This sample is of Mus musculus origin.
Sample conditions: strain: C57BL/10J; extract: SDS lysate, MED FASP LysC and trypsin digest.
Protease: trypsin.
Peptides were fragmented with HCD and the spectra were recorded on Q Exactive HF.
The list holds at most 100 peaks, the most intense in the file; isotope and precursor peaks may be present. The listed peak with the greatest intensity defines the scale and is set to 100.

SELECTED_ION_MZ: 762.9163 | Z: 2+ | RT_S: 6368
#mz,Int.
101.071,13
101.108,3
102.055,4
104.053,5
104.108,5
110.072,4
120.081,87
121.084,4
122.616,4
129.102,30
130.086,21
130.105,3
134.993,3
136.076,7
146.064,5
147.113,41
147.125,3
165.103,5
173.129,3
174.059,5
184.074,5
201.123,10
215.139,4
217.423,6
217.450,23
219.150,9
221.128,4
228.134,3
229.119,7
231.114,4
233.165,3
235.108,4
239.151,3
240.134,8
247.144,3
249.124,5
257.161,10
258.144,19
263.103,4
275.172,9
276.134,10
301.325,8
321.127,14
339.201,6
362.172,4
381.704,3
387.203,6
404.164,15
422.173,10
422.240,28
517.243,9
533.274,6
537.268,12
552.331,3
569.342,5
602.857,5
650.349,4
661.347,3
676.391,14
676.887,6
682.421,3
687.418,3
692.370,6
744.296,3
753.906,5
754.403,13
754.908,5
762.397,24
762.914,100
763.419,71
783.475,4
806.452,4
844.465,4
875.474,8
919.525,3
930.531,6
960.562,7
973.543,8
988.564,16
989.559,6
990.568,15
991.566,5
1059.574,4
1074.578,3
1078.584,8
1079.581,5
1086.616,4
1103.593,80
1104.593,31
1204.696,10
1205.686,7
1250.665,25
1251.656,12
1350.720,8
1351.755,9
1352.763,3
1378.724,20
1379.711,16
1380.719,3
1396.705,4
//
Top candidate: (+42.01)-MFTLARLLDFQK
Estimated probability: 0.99
Mods: acetylation on the N-terminus | Theoretical neutral mass: 1523.8170 Da | Cleavages seen: 11 of 11 | Source protein: Monocyte to macrophage differentiation factor 2 (Mmd2, Q8R189) | Organism: Mus musculus | Residues the ladder does not order: none
Fragment annotation: y1 (147.11), y2 (275.17), y3 (422.24), y4 (537.27), y5 (650.35), y7 (919.53), y8 (990.57), y9(2+) (552.33), y10 (1204.70), y10(2+) (602.86), y11 (1351.76), y11(2+) (676.39), b1 (174.06), b2 (321.13), b3 (422.17), b6(2+) (381.70), b7 (875.47), b8 (988.56), b9 (1103.59), b10 (1250.67), b11 (1378.72), y1-H2O (129.10), y1-NH3 (130.09), y2-H2O (257.16), y2-NH3 (258.14), y8-NH3 (973.54), y9-NH3 (1086.62), b3-H2O (404.16), b4-H2O (517.24), a1 (146.06), a11 (1350.72), parent-H2O(2+) (753.91), parent-NH3(2+) (754.40), parent(2+) (762.91), internal LD-CO (201.12), internal TL (215.14), internal FT-CO (221.13), internal LD (229.12), internal FT-H2O (231.11), internal DF-CO (235.11), internal FT (249.12), internal DF (263.10), internal FQ (276.13), imm(Q) (101.07), imm(K) (101.11), imm(M) (104.05), imm(F) (120.08), imm(F) isotope (121.08), y1-H2O isotope (130.11), y11(2+) isotope (676.89), parent-NH3(2+) isotope (754.91), parent(2+) isotope (763.42), b8 isotope (989.56), y8 isotope (991.57), b9 isotope (1104.59), y11 isotope (1352.76)